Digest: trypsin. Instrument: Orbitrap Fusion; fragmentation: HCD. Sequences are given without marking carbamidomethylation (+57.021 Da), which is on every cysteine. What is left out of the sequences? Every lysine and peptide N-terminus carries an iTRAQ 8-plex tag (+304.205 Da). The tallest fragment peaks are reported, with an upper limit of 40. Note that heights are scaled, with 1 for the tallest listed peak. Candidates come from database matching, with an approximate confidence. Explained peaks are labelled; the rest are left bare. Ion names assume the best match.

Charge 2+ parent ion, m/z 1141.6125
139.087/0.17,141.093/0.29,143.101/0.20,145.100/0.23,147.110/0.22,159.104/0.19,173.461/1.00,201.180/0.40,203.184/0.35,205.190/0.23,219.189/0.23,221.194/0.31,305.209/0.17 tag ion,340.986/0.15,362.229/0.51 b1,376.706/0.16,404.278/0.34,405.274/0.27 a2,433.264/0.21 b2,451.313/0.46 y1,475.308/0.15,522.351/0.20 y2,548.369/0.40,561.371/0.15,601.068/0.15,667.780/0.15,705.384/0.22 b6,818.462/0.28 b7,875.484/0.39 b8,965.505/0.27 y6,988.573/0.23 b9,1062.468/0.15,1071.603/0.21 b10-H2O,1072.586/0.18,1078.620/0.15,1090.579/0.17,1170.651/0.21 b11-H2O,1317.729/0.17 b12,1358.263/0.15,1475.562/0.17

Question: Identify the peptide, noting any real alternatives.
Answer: {"GAGTGGLGLTVEGPCEAK": "confident"}

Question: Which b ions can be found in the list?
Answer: b1, b2, b6, b7, b8, b9 and b12.

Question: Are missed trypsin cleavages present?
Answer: There are none.

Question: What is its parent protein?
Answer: Filamin C (FLNC, A0A8D0QL10), residues 1111 to 1128 (other genes whose proteins hold it: 16).

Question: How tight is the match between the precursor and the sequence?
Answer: Error -4.1 ppm vs. calculated m/z 1141.6172.